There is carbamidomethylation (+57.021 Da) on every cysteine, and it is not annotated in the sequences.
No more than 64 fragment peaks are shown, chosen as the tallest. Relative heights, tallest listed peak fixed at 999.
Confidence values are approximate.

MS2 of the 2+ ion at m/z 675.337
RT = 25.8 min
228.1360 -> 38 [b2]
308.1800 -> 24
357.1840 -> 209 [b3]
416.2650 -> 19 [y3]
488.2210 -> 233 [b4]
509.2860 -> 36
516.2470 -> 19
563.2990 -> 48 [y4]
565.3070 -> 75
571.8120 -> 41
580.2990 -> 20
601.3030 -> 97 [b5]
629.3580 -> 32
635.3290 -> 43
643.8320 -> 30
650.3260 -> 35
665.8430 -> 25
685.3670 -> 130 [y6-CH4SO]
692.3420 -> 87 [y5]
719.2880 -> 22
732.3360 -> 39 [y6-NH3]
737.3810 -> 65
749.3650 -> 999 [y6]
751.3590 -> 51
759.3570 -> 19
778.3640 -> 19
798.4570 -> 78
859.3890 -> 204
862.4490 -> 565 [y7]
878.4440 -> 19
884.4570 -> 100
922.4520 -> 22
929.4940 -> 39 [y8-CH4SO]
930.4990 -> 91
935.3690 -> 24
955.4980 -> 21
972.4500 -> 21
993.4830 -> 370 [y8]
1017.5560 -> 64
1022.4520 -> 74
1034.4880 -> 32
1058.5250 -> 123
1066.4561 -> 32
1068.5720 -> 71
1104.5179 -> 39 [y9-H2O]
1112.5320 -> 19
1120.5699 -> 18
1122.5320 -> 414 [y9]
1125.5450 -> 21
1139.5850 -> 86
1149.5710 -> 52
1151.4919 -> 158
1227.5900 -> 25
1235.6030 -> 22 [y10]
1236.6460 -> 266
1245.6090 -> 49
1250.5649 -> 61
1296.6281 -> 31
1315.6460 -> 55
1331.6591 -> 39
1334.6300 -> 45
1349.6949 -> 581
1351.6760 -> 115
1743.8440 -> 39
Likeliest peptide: NLEMIGEM(ox)QLR
Est. probability: 0.99
Formula: C55H96N16O19S2 | Intensity explained: 51% | Bond coverage: 8 of 10 | Species: Phytophthora nicotianae | Residues the ladder does not order: Q9-R11
Looks chimeric with: VVEYYDEFASK (2+, m/z 675.32): y7 at 859.3890; y8 at 1022.4520; y9 at 1151.4919; y10 at 1250.5649

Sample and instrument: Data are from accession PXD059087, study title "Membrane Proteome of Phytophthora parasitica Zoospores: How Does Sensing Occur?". The sample was taken from Phytophthora nicotianae. Conditions of this sample: material: zoospore flagella membrane fraction; time: zoospore stage; medium: V8 liquid medium, then 2% water agar for 7 days, zoospores released in water; extract: membrane-enriched (Mem-PER), SDS-PAGE gel band in-gel tryptic digest. Cleavage enzyme: trypsin. Which instrument? timsTOF Pro.